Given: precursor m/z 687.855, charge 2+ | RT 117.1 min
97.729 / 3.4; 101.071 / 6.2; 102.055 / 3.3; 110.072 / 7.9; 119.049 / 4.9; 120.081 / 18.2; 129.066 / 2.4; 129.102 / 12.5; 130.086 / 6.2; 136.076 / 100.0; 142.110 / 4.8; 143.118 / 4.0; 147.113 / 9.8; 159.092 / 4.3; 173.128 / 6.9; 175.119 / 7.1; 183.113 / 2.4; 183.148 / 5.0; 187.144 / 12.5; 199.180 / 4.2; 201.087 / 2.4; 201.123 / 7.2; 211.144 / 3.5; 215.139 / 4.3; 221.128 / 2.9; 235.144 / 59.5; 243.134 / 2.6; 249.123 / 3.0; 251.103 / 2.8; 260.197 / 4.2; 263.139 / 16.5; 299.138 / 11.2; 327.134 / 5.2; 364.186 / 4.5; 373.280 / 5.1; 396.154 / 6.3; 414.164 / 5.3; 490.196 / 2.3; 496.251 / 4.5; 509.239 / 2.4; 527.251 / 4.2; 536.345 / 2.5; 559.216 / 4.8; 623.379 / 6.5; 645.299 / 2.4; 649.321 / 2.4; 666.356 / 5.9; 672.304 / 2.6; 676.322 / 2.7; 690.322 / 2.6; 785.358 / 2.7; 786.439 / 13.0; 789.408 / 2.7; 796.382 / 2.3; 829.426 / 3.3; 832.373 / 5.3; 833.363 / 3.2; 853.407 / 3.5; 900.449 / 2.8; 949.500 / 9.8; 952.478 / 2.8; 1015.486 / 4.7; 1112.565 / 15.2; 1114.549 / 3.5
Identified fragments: y1 +K (147.11); y2 +L (260.20); y3 +L (373.28); y4 +Y (536.35); y5 +S (623.38); y6 +Y (786.44); y7 +Y (949.50); y8 +Y (1112.57); b2 +YV (263.14); y1-H2O (129.10); y1-NH3 (130.09); a2 (235.14); YS internal (251.10); YY-CO internal (299.14); YY internal (327.13); SYL internal (364.19); YYS-H2O internal (396.15); YYS internal (414.16); YYY internal (490.20); YSYL internal (527.25); Imm-Y (136.08)
Leading candidate: YVYYYSYLLK [firm, 99%]
Modifications: none
Bonds covered: 8 of 9
Species: Mus musculus
Measured neutral mass: 1373.695 Da
Residues whose order the peaks leave open: Y1-V2

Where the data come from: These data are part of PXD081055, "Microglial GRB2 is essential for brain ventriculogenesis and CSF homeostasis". Origin (species): Mus musculus. The study asks how loss of the adaptor protein GRB2 in microglia affects brain development and cerebrospinal fluid homeostasis. Whole brains from control (Grb2 fl/fl) mice and hydrocephalic mice with microglia-specific Grb2 deletion (Cx3cr1-Cre Grb2 fl/fl) were compared by label-free proteomics. Digestion: trypsin. MS/MS on Q Exactive Plus, fragmentation by HCD.